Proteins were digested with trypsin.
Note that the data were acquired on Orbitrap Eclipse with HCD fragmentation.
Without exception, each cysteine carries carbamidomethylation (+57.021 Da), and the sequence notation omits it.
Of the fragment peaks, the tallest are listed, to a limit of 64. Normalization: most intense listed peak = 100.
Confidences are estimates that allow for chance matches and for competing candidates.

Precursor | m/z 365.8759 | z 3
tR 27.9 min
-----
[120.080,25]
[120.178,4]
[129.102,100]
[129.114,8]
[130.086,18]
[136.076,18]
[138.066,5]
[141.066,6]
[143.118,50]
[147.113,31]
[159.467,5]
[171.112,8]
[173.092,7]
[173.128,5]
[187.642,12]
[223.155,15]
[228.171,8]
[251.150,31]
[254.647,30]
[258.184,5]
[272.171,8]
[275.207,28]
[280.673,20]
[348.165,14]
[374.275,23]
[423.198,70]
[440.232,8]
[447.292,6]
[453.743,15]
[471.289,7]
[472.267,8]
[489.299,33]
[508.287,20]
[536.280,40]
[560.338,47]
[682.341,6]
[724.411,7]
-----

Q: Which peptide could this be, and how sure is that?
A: HLDGIADVKK
Confidence in the match: 99%

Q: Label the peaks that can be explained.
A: 147.113 is y1; 275.207 is y2; 374.275 is y3; 187.642 is y3²⁺; 489.299 is y4; 560.338 is y5; 280.673 is y5²⁺; 251.150 is b2; 423.198 is b4; 536.280 is b5; 129.102 is y1-H2O; 130.086 is y1-NH3; 258.184 is y2-NH3; 471.289 is y4-H2O; 348.165 is b3-H2O; 223.155 is a2; 508.287 is a5; 143.118 is int(GI-CO); 171.112 is int(GI); 228.171 is int(VK)

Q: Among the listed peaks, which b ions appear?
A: b2, b4 and b5.

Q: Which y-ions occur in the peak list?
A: y1, y2, y3, y4 and y5.

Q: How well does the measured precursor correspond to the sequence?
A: Error in ppm: -2.3 (calculated m/z 365.8767).